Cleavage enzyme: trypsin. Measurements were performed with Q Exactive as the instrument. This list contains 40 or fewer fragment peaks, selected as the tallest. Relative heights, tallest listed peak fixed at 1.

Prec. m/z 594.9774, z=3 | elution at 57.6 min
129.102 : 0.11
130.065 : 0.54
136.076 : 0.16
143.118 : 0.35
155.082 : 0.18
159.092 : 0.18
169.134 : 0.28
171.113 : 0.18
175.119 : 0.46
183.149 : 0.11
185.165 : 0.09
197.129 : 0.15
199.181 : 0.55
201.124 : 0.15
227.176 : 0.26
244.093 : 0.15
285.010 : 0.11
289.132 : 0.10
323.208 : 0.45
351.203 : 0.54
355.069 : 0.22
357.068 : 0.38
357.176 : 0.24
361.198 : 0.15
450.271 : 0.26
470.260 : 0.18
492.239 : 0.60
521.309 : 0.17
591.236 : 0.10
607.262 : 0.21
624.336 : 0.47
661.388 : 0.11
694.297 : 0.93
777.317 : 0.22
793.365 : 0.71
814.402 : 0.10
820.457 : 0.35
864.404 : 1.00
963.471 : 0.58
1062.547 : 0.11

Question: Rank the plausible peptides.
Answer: ILDGAPGPVVAVSDWMR (confidence 0.99)

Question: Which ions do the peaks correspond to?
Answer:
mz,ion
143.118,internal-VA-CO
155.082,internal-PG
159.092,immonium W
169.134,internal-PV-CO
171.113,internal-VA
175.119,y1+
197.129,internal-PV
199.181,a2+
227.176,b2+
244.093,internal-DGA
289.132,y2-NH3+
351.203,internal-PGPV
357.176,internal-LDGA
450.271,internal-PGPVV
470.260,b5+
492.239,y3+
521.309,internal-PGPVVA
607.262,y4+
624.336,b7+
694.297,y5+
793.365,y6+
820.457,b9+
864.404,y7+
963.471,y8+
1062.547,y9+

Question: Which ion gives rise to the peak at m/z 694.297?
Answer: m/z 694.297 is y5+: the last 5 residues (SDWMR), charge 1+.

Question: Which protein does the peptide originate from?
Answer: Pyruvate dehydrogenase E1 component (aceE, Q0RFQ0), residues 827 to 843.

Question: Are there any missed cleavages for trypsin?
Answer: Missed sites: 0.